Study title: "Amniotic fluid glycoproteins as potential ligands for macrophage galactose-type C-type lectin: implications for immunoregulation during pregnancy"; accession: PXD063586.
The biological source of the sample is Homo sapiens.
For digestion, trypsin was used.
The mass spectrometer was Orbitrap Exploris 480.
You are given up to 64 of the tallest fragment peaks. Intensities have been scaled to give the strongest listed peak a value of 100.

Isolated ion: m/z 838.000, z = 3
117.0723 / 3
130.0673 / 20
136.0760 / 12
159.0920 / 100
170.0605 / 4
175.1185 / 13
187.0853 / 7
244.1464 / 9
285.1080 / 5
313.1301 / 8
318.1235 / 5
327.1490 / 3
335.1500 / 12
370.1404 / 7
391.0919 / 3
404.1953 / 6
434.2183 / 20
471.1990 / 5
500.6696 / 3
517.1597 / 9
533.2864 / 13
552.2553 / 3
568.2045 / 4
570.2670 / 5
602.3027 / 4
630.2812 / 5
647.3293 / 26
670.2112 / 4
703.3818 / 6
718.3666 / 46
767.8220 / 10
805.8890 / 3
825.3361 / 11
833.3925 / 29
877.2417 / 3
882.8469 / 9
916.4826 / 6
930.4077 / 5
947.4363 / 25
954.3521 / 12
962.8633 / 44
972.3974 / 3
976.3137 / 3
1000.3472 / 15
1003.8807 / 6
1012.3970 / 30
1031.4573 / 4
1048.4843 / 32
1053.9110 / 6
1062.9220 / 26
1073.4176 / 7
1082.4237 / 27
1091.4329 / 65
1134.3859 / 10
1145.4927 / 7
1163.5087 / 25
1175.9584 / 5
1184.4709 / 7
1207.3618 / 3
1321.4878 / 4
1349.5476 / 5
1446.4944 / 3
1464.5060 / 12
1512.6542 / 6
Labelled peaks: 136.0760 is immonium Y, 159.0920 is immonium W, 175.1185 is y1, 313.1301 is b3-18, 318.1235 is y2-17, 335.1500 is y2, 434.2183 is y3, 471.1990 is b5-18, 533.2864 is y4, 570.2670 is b6-18, 647.3293 is y5, 718.3666 is y6, 825.3361 is y13^2+, 833.3925 is y7, 882.8469 is y14^2+, 930.4077 is y8-17, 947.4363 is y8, 954.3521 is y15-17^2+, 962.8633 is y15^2+, 1000.3472 is b9, 1003.8807 is y16-17^2+, 1012.3970 is y16^2+, 1031.4573 is y9-17, 1048.4843 is y9, 1053.9110 is y17-18^2+, 1062.9220 is y17^2+, 1082.4237 is y18-18^2+, 1091.4329 is y18^2+, 1145.4927 is y10-18, 1163.5087 is y10, 1175.9584 is y19-17^2+, 1184.4709 is y19^2+, 1446.4944 is b12-18, 1464.5060 is b12, 1512.6542 is y12
Candidates:
#1 GSWGTVC(cam)DDYWDTNDANVVC(cam)R and a sodium ion in place of a proton (+21.982 Da), position not fixed by the fragments - probable
Protein: Scavenger receptor cysteine-rich domain-containing protein DMBT1 (DMBT1, Q9UGM3)
Neutral mass: 2510.978 Da